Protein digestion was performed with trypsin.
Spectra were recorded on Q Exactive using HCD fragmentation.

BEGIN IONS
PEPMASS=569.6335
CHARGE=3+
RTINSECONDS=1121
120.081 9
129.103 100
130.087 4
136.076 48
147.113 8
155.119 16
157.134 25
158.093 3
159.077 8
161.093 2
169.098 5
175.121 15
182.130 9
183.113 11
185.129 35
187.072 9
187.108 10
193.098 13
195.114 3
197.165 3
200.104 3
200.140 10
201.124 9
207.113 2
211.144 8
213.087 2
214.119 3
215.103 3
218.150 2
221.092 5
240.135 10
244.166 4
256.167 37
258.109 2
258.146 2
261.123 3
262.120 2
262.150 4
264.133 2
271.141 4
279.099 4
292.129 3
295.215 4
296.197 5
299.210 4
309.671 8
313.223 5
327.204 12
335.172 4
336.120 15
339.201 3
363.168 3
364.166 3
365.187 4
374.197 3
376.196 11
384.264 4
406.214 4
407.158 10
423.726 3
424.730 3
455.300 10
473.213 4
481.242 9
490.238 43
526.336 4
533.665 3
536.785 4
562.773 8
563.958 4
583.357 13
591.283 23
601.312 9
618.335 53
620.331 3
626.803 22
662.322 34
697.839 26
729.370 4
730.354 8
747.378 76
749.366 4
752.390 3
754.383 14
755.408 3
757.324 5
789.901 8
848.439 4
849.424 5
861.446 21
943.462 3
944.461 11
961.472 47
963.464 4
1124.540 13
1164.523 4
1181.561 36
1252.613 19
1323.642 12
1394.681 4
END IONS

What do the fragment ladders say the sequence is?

Precursor at m/z 569.6335 and 3+, hence neutral mass 1705.879 Da.

y series, read from the C-terminus, beginning at water plus a proton (19.018):
y1 175.121: +156.103 = R
y2 262.150: +87.029 = S
y3 376.196: +114.046 = N
y4 490.238: +114.042 = N
y5 618.335: +128.097 = K
y6 747.378: +129.043 = E
y8 961.472: +214.094 = perhaps D + V (order unknown)
y9 1124.540: +163.068 = Y
y10 1181.561: +57.021 = G
y11 1252.613: +71.052 = A
y12 1323.642: +71.029 = A
y13 1394.681: +71.039 = A
Subtract the last y ion from the whole peptide (MH+): 312.20 = a gap consistent with R + R

For the b series, read from the N-terminus and start from a proton (1.007):
b2 200.140: +199.133 = perhaps A + K (order unknown)
b3 313.223: +113.083 = L/I
b4 384.264: +71.041 = A
b5 455.300: +71.036 = A
b6 526.336: +71.036 = A
b7 583.357: +57.021 = G
b9 861.446: +278.089 = perhaps D + Y, or F + M, or M + M(+15.99) (order unknown)

From b 861.446, y 961.472 and the neutral mass: 115.02 = D
From b 861.446, y 747.378 and the neutral mass: 99.07 = V

That gives [199.133 Da]LAAAGYDVEKNNSR; these steps do not settle the rest. L is written for L/I.

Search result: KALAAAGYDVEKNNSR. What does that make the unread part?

KA accounts for the 199.133 gap (calc. 199.132).
The whole peptide comes to 1705.875 Da, against 1705.879 measured.

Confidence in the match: 99%
Fragment assignments:
136.076  imm Y
157.134  int AL-CO
158.093  y1-NH3
175.121  y1
182.130  b2-H2O
183.113  b2-NH3
185.129  int AL
187.108  int DV-CO
193.098  int GY-CO
200.104  int AAG
200.140  b2
214.119  int AAA
215.103  int DV
221.092  int GY
240.135  int EK-H2O
256.167  int ALA
258.146  int EK
262.150  y2
271.141  int AAAG
279.099  int YD
292.129  int AGY
295.215  b3-H2O
296.197  b3-NH3
309.671  y5 2+
313.223  b3
327.204  int ALAA
336.120  int GYD
363.168  int AAGY
365.187  y6-H2O 2+
374.197  y6 2+
376.196  y3
384.264  b4
407.158  int AGYD
423.726  y7 2+
455.300  b5
473.213  y4-NH3
481.242  y8 2+
490.238  y4
526.336  b6
562.773  y9 2+
563.958  prec-NH3 3+
583.357  b7
591.283  y10 2+
601.312  y5-NH3
618.335  y5
626.803  y11 2+
662.322  y12 2+
697.839  y13 2+
729.370  y6-H2O
730.354  y6-NH3
747.378  y6
754.383  y14 2+
789.901  y15 2+
861.446  b9
943.462  y8-H2O
944.461  y8-NH3
961.472  y8
1124.540  y9
1164.523  y10-NH3
1181.561  y10
1252.613  y11
1323.642  y12
1394.681  y13